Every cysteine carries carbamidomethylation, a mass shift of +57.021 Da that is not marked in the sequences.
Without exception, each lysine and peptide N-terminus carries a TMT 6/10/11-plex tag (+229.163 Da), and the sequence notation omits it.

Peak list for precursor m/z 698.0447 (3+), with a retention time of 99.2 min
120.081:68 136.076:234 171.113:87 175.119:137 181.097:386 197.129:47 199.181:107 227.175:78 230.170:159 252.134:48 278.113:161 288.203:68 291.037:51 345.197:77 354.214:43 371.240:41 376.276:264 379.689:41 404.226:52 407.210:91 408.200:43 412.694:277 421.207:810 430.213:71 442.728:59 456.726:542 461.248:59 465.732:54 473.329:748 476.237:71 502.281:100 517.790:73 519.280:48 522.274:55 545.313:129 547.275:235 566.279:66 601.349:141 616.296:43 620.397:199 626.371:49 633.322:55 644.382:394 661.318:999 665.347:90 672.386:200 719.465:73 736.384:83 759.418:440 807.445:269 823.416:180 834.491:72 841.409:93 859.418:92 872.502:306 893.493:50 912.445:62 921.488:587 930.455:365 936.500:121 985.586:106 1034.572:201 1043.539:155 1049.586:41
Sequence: DMANPTALLLSAVMM(+15.99)LR
Certainty: 60%
Other contenders: DMANPTALLLSAVM(+15.99)MLR (35%)
Source protein: Isocitrate dehydrogenase [NAD] subunit alpha, mitochondrial (Idh3a, Q9D6R2) | Residues: 300-316 | Protein's organism: Mus musculus
Explained peaks (best match):
m/z 175.119: y1
m/z 288.203: y2
m/z 566.279: y4
m/z 665.347: y5
m/z 736.384: y6
m/z 823.416: y7
m/z 936.500: y8
m/z 1049.586: y9
m/z 345.197: b1
m/z 476.237: b2
m/z 547.275: b3
m/z 661.318: b4
m/z 859.418: b6
m/z 930.455: b7
m/z 1043.539: b8
m/z 371.240: y3-CH4SO
m/z 502.281: y4-CH4SO
m/z 601.349: y5-CH4SO
m/z 672.386: y6-CH4SO
m/z 759.418: y7-CH4SO
m/z 872.502: y8-CH4SO
m/z 985.586: y9-CH4SO
m/z 841.409: b6-H2O
m/z 912.445: b7-H2O
m/z 519.280: a3
m/z 633.322: a4
m/z 230.170: cleaved tag
Probable second peptide in the scan: DLSVYNLLLDVFPK (3+), giving y1 376.276, y2 473.329, b3 545.313, y3 620.397, b4 644.382, y4 719.465, b5 807.445, y5 834.491, b6 921.488, b7 1034.572

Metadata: This sample is of Mus musculus origin. Conditions of this sample: strain: C57BL/6J; material: heart left ventricle. Digestion enzyme: trypsin. MS instrument: Q Exactive | fragmentation: HCD.